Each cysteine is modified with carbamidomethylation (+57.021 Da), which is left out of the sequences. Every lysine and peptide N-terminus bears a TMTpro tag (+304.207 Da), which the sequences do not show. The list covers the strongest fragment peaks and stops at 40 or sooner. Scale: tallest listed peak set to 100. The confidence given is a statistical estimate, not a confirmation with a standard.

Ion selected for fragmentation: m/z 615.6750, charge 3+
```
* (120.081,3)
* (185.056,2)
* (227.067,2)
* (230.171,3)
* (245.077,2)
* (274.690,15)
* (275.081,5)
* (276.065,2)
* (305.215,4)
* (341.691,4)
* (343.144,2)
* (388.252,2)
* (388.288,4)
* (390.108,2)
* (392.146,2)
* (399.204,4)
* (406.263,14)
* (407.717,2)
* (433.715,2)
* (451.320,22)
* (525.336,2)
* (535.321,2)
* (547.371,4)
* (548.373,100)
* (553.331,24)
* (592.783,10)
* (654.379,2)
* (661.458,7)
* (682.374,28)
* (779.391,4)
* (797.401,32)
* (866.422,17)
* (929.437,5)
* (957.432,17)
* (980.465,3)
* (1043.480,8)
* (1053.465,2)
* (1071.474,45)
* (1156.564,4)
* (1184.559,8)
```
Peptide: TFEDCNLLPK (near certain)
Molecular formula: C70[13C]14H135N15[15N]4O24S; Protein match: Asparagine synthetase [glutamine-hydrolyzing] (Asns, Q61024); Taxon: Mus musculus; Measured neutral mass: 1844.003 Da; Peptide ends: one end was not made by the enzyme
Annotation: {"immonium F": 120.081, "int(ED-H2O)": 227.067, "int(ED)": 245.077, "y2(2+)": 274.690, "int(CN)": 275.081, "int(DC)": 276.065, "whole tag": 305.215, "int(DCN)": 390.108, "int(FED)": 392.146, "b1": 406.263, "y1": 451.320, "a2": 525.336, "b2-H2O": 535.321, "y2": 548.373, "b2": 553.331, "a3": 654.379, "y3": 661.458, "b3": 682.374, "b4-H2O": 779.391, "b4": 797.401, "a5": 929.437, "b5": 957.432, "a6": 1043.480, "b6-H2O": 1053.465, "b6": 1071.474, "a7": 1156.564, "b7": 1184.559}

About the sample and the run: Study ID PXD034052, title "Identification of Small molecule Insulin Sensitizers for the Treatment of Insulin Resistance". This sample is of Mus musculus origin. Protease used: trypsin. These are HCD spectra acquired on Orbitrap Eclipse.